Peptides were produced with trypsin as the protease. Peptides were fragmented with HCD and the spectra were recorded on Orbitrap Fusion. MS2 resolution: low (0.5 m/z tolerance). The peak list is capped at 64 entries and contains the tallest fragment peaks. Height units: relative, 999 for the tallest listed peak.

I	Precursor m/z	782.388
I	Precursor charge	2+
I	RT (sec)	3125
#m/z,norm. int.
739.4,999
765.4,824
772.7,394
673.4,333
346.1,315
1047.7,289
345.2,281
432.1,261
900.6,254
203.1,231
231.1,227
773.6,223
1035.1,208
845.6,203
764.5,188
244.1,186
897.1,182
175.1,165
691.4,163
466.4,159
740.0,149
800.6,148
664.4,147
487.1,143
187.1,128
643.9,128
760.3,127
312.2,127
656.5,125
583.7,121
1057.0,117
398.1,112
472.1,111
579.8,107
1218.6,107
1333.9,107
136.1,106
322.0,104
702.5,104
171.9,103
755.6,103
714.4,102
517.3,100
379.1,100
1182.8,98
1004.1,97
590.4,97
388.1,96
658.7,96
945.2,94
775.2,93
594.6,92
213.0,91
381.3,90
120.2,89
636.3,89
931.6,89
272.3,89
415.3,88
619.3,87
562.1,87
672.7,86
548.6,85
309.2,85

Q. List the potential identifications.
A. TEDGNFQVQLSTPK - 0.99

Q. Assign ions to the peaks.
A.
ion	m/z
Imm-F	120.2
a2	203.1
b2-H2O	213.0
b2	231.1
y2	244.1
y3	345.2
b3	346.1
y4-NH3	415.3
y4	432.1
b5	517.3
a6	636.3
y6-NH3	656.5
b6	664.4
y6	673.4
b7-NH3	775.2
y8	900.6
y9	1047.7
y11	1218.6
y12	1333.9

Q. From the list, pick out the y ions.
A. y2, y3, y4, y6, y8, y9, y11 and y12.

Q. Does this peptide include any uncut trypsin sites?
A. It has none.

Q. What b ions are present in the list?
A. b2, b3, b5 and b6.

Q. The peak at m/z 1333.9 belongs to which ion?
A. At m/z 1333.9 the ion is y12, which denotes the last 12 residues (DGNFQVQLSTPK), charge 1+.